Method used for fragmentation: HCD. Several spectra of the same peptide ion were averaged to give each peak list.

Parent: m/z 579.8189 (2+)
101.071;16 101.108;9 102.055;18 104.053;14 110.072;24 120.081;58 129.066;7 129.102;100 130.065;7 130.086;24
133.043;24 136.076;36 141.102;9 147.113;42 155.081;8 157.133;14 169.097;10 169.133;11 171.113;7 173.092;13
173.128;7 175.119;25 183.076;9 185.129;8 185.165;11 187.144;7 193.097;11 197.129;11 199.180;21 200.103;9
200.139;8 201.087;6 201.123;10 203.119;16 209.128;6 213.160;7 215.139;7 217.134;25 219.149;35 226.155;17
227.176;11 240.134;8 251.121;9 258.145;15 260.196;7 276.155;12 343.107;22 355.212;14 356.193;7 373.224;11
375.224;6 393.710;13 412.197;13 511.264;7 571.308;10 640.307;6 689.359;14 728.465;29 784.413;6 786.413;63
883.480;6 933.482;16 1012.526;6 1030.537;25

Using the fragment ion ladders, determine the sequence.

Given a precursor m/z of 579.8189 and a charge of 2+, the neutral mass equals 1157.623 Da.

The y ions, taken from the C-terminus, build up from water plus a proton (19.018):
y1 147.113: +128.095 = K
y2 276.155: +129.042 = E
y3 375.224: +99.069 = V
y5 689.359: +314.135 = a mass that would fit Q + W
y6 786.413: +97.054 = P
y7 933.482: +147.069 = F
y8 1030.537: +97.055 = P
Remainder from the last y ion to MH+: 128.09 = K

Beginning at a proton (1.007), read the b ions from the N-terminus:
b2 226.155: +225.148 = a mass that would fit K + P
b3 373.224: +147.069 = F
b? 784.413: +411.189 = a stretch of undetermined residues
b? 883.480: +99.067 = V
b? 1012.526: +129.046 = E
Interval from the last b ion to the full peptide (MH+ less H2O): 128.09 = K

Result: KPFP<314.135>VEK, incomplete where a mass is shown.

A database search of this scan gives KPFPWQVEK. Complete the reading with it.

314.135: WQ, 314.138 by calculation
Whole peptide: calculated 1157.623 Da, measured 1157.623.

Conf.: secure
Fragment ions: 147.11 is y1, 276.16 is y2, 375.22 is y3, 689.36 is y5, 786.41 is y6, 393.71 is y6++, 933.48 is y7, 1030.54 is y8, 226.16 is b2, 373.22 is b3, 784.41 is b6, 883.48 is b7, 1012.53 is b8, 129.10 is y1-H2O, 130.09 is y1-NH3, 258.15 is y2-H2O, 209.13 is b2-NH3, 355.21 is b3-H2O, 356.19 is b3-NH3, 101.11 is a1, 571.31 is parent-NH3++, 412.20 is int(PWQ), 511.26 is int(PWQV), 640.31 is int(PWQVE), 101.07 is Imm-Q, 102.06 is Imm-E, 120.08 is Imm-F